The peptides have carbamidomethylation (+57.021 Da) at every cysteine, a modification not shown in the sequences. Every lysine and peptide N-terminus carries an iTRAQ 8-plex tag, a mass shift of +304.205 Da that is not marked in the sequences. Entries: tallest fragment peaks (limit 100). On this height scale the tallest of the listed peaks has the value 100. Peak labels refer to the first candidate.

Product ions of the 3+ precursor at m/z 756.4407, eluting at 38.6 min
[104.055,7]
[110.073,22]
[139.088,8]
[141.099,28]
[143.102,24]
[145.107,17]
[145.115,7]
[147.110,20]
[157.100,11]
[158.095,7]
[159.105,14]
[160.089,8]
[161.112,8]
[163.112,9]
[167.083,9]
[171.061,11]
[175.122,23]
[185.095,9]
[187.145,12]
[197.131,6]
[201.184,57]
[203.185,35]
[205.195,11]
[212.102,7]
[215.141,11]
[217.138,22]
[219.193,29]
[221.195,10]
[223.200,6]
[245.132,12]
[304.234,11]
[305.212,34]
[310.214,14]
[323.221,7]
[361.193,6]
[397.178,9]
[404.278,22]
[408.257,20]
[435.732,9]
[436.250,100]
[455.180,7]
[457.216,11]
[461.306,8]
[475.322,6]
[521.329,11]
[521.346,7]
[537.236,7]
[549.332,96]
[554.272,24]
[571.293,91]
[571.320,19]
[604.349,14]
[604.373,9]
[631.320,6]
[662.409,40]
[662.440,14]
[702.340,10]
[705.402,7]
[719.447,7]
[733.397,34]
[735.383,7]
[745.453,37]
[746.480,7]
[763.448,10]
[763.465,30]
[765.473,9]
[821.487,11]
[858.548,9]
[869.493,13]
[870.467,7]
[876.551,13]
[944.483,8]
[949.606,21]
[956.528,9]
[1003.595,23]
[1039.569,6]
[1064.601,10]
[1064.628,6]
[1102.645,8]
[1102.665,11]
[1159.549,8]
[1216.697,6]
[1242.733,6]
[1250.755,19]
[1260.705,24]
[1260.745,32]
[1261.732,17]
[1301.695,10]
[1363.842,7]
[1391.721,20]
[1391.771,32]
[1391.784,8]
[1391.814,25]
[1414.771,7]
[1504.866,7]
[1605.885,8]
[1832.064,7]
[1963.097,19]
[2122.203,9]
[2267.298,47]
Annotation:
mz,ion
436.250,b1
549.332,b2
571.293,y5
662.409,b3
745.453,b4-H2O
305.212,tag ion
1391.771,y10
1260.745,y9
763.465,b4
554.272,y5-NH3
1003.595,y6
175.122,y1
408.257,a1
876.551,b5
457.216,y4-NH3
1102.665,y7
858.548,b5-H2O
1605.885,y12
521.346,a2
1832.064,y14
158.095,y1-NH3
1504.866,y11
104.055,M immonium
1242.733,y9-H2O
1064.628,b7
Best match: MLITIMGTVKPNANR
Assignment confidence: high
Chemical formula: C85[13C]14H175N27[15N]2O26S2; Precursor error: -4.9 ppm; Cleavages seen: 11 of 14; Organism: Mus musculus; Precursor neutral mass: 2266.300 Da

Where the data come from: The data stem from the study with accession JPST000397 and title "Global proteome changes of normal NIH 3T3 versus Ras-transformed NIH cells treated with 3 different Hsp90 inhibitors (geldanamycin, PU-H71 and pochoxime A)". The analysed material came from Mus musculus. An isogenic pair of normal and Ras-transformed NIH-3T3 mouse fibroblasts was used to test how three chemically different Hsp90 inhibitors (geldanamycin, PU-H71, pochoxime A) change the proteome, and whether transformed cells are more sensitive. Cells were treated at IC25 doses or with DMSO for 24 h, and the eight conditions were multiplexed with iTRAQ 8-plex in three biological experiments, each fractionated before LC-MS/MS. Sample details: material: cultured fibroblast cells; time: 24 h treatment; medium: DMEM with 10% fetal bovine serum; mixed in run: normal NIH-3T3 and Ras-transformed NIH-3T3 cells treated with vehicle (DMSO), geldanamycin, PU-H71 or pochoxime A. Protease: trypsin. MS instrument: TripleTOF 5600.